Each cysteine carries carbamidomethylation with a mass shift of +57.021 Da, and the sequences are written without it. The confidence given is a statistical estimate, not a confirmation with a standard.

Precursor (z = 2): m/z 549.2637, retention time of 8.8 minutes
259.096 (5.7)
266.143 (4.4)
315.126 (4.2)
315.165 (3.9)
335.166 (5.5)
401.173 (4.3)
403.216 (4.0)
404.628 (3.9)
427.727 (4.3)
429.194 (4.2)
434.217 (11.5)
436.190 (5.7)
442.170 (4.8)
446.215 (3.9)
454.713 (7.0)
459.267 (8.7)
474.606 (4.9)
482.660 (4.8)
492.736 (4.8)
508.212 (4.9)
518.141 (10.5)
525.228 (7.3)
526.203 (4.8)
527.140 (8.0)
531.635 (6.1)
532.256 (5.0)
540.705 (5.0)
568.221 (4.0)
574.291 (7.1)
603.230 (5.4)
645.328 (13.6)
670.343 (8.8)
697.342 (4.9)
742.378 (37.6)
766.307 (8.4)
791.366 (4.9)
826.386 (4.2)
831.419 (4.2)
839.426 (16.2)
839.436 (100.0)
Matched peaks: 839.436 (y8) | 742.378 (y7) | 645.328 (y6) | 459.267 (y4) | 574.291 (y5) | 259.096 (b2)
Suggested sequence: EEPPADLNGR (high, 99%)
Chemical formula: C45H72N14O18
Theoretical neutral mass: 1096.5149 Da
Mass error: -1.9 ppm
Matched intensity: 46%
Backbone bonds with an ion: 5 of 9
From protein: UBX domain-containing protein 3 (UBX3, Q12229)
Residues: 24-33
Order taken from the database: L7-R10

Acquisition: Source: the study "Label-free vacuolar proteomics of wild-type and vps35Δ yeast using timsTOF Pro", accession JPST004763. Taxon: Saccharomyces cerevisiae. The enzyme used for digestion was trypsin. Tandem mass spectra were obtained on timsTOF Pro.